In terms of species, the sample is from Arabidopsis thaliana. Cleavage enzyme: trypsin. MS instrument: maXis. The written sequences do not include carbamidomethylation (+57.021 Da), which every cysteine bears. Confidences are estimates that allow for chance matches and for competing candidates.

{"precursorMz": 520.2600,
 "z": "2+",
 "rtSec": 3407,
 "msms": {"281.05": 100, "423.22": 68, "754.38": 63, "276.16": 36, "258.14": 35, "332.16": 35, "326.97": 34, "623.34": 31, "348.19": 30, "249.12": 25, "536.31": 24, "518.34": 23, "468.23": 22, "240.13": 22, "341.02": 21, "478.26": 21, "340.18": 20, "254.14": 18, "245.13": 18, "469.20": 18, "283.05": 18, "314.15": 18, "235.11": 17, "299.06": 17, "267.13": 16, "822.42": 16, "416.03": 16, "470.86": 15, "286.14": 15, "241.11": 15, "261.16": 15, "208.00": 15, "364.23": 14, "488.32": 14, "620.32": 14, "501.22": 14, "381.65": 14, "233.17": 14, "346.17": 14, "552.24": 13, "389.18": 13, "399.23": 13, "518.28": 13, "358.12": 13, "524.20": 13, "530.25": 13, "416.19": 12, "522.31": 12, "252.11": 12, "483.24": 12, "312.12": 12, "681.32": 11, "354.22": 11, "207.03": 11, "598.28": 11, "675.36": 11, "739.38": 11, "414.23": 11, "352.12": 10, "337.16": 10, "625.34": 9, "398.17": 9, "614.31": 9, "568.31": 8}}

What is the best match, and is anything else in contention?
- GDIMSLFEK - very high, 99%

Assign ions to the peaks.
258.14	a3
276.16	y2
286.14	b3
314.15	int(IMS-H2O)
332.16	int(IMS)
348.19	int(SLF)
423.22	y3
536.31	y4
623.34	y5
754.38	y6

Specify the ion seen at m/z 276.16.
Identity of m/z 276.16: y2 - the last 2 residues (EK), charge 1+.

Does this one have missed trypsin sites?
No missed sites.

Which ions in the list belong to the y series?
y2, y3, y4, y5 and y6.